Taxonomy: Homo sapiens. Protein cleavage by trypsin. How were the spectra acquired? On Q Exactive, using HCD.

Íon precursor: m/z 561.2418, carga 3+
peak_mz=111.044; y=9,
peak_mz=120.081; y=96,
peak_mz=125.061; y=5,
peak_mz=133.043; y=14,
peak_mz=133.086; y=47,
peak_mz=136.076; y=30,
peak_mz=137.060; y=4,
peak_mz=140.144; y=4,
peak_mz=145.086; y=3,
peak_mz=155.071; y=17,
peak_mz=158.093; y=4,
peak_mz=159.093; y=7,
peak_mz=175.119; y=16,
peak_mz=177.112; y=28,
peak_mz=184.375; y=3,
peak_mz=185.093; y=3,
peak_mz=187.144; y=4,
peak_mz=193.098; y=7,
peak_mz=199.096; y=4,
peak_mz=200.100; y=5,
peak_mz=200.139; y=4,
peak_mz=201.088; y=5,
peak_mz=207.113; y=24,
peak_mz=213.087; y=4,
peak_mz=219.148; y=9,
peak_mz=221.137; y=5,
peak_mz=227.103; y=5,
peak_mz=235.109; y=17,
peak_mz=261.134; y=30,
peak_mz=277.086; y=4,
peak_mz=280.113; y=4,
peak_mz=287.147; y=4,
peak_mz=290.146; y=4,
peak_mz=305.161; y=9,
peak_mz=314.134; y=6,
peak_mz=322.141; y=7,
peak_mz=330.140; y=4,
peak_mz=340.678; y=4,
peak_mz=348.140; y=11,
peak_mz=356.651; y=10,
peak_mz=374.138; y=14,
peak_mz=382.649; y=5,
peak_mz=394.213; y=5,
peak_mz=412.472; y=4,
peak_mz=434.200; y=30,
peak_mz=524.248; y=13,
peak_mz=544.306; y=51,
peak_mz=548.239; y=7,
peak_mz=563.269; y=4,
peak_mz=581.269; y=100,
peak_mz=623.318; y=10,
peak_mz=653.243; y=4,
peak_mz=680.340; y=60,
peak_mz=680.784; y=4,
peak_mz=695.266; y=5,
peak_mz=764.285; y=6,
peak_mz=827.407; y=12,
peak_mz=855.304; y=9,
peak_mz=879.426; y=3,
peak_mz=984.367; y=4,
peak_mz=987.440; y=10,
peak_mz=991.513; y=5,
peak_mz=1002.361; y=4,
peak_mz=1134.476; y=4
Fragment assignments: 175.119 -> y1, 434.200 -> y3, 581.269 -> y4, 680.340 -> y5, 340.678 -> y5++, 827.407 -> y6, 987.440 -> y7, 1134.476 -> y8, 680.784 -> y10++, 235.109 -> b2, 322.141 -> b3, 548.239 -> b5, 695.266 -> b6, 855.304 -> b7, 1002.361 -> b8, 158.093 -> y1-NH3, 330.140 -> y2-NH3, 984.367 -> b8-H2O, 207.113 -> a2, 185.093 -> int(SP), 227.103 -> int(PE), 277.086 -> int(EM[Oxidation]), 314.134 -> int(SPE), 374.138 -> int(PEM[Oxidation]), 394.213 -> int(FVF), 120.081 -> imm F, 133.043 -> imm C(cam), 136.076 -> imm Y
Shortlist:
* YASPEM[Oxidation]C[Carbamidomethyl]FVFSD[Carbamidomethyl]R [0.70]
Neutral mass: 1680.704 Da